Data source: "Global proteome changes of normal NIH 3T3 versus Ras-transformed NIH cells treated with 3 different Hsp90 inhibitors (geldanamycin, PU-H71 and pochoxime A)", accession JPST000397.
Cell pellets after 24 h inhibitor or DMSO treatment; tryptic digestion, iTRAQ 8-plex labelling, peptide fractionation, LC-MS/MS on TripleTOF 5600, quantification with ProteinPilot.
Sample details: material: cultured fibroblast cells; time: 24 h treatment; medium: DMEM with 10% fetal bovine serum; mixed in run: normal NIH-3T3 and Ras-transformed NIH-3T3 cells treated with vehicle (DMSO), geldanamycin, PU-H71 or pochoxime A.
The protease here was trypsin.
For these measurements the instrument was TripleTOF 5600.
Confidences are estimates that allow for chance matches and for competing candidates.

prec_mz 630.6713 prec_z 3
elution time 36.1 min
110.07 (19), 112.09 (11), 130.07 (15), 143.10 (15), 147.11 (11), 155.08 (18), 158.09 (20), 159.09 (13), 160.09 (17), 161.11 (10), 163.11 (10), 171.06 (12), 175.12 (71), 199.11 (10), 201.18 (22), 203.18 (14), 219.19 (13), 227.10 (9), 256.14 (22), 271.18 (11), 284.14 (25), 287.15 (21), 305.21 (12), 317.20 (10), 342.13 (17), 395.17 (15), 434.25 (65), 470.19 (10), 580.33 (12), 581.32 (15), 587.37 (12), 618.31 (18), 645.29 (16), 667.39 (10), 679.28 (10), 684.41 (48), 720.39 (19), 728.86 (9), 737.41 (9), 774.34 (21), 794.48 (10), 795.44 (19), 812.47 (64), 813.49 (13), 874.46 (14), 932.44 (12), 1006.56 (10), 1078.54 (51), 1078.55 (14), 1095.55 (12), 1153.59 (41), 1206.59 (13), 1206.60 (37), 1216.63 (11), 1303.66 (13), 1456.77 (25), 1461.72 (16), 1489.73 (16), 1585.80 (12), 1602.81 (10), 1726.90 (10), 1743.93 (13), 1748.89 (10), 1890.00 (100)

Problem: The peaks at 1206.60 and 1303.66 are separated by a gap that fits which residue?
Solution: gap=97.06; residue=proline (P); residue mass=97.05

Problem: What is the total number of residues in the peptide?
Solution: 12 amino acid residues.

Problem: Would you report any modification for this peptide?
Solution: Yes, the peptide carries an iTRAQ 8-plex tag on the N-terminus.

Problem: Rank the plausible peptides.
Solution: [+304.2054]-EFRPEDQPWLLR, almost certain

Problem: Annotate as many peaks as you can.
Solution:
mz,ion
175.12,y1
587.37,y4
684.41,y5
812.47,y6
1153.59,y9
1456.77,y11
434.25,b1
581.32,b2
737.41,b3
1078.55,b6
1206.60,b7
1303.66,b8
1489.73,b9
1602.81,b10
158.09,y1-NH3
271.18,y2-NH3
667.39,y5-NH3
795.44,y6-NH3
720.39,b3-NH3
1585.80,b10-NH3
1890.00,precursor
199.11,internal PE-CO
227.10,internal PE
342.13,internal PED
112.09,R-NH3 immonium
159.09,W immonium
305.21,tag ion

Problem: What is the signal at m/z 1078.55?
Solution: Ion: b6. m/z: 1078.55. Corresponds to the first 6 residues (EFRPED), charge 1+.

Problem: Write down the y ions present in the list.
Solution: y1, y4, y5, y6, y9 and y11.